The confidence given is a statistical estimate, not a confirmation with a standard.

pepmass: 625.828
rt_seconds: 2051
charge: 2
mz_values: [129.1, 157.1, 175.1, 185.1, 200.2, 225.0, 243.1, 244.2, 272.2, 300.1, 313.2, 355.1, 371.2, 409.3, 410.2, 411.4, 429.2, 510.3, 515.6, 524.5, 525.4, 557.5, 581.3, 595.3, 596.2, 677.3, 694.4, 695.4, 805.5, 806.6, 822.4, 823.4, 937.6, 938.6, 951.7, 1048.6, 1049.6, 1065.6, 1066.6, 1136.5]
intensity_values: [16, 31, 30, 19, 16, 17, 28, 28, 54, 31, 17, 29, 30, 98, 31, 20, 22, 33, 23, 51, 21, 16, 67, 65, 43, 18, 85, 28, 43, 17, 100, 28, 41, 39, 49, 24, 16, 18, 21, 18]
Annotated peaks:
175.1	y1
409.3	y3
510.3	y4
581.3	y5
694.4	y6
822.4	y7
951.7	y8
300.1	b3
429.2	b4
157.1	y1-H2O
677.3	y6-NH3
805.5	y7-NH3
1048.6	a10
272.2	y2 or a3
410.2	y3 iso1
695.4	y6 iso1
806.6	y7-NH3 iso1
823.4	y7 iso1
Sequences that fit: {"ADLEQLATHPR": "85%", "ALDEQLATHPR": "15%"}
The peaks leave doubt about the order of one residue pair.
Formula: C53H87N17O18 | Calculated mass: 1249.6415 Da | Share of listed intensity explained: 57% | Bonds covered: 7 of 10 | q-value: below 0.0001 | Protein match: TatD-related deoxyribonuclease (tatD, I7G7N5) | Position in protein: 96-106 | Observed mass: 1249.641 Da | Residues the ladder does not order: A1-L3, H9-P10

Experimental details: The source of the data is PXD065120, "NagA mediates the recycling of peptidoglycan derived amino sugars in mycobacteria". Origin (species): Mycolicibacterium smegmatis. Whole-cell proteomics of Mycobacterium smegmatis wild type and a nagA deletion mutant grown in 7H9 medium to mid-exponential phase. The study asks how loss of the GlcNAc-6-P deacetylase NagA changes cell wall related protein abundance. Recorded for this sample: material: whole cells; medium: Middlebrook 7H9; time: mid-exponential phase (OD600 0.8); genotype: wild type. Peptides were produced with trypsin as the protease. Acquisition instrument: Orbitrap Fusion. Fragments were measured at unit resolution, so match them within 0.5 m/z.